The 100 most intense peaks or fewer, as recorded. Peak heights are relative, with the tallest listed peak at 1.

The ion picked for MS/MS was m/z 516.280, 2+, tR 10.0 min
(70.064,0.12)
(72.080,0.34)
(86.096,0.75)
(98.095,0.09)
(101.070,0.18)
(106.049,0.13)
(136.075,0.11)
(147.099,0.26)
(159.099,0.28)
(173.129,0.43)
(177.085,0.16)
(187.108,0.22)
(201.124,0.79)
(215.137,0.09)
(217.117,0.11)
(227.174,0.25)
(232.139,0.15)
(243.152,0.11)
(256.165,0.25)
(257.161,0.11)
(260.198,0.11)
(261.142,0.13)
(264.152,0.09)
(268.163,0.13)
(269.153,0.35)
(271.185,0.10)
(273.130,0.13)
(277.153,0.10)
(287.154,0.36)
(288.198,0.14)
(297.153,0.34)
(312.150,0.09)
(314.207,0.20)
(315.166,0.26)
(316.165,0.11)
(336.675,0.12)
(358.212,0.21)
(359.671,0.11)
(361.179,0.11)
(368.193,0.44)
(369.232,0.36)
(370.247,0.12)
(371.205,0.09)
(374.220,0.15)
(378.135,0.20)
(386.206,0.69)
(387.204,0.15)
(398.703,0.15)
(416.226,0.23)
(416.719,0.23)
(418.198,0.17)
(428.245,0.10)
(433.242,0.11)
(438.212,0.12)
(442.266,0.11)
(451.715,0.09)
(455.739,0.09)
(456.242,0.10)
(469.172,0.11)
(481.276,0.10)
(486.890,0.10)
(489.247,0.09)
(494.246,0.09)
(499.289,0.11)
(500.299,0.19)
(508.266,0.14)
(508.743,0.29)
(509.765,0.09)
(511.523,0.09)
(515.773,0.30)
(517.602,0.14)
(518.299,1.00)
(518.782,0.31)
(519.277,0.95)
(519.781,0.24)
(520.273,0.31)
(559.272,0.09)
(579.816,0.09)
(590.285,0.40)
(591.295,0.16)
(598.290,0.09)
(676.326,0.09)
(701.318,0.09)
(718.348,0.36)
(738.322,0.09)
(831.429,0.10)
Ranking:
  SLLQATGEGR, fairly high, 90%
Chemical formula: C42H74N14O16
Monoisotopic mass: 1030.5407 Da
Intensity explained: 23%
Source protein: Pyruvate dehydrogenase E1 component (pdhA, G4SWZ3)
Neutral mass: 1030.545 Da
Order taken from the database: S1-L2, A5-T6, G9-R10
Peak labels: immonium L/I (86.096), immonium Q (101.070), a2 (173.129), b2 (201.124), y2 (232.139), b3 (314.207), y7(2+) (359.671), y3 (361.179), y8(2+) (416.226), y4 (418.198), b4 (442.266), y6 (590.285), y7-NH3 (701.318), y7 (718.348), y8 (831.429)

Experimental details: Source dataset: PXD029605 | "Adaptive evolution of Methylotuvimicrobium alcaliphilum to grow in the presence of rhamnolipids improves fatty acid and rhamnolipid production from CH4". The sample was obtained from Methylotuvimicrobium alcaliphilum 20Z. Conditions of this sample: material: cells; medium: Pi medium with methane. Digested with trypsin. Instrument used: 6550 iFunnel Q-TOF LC/MS.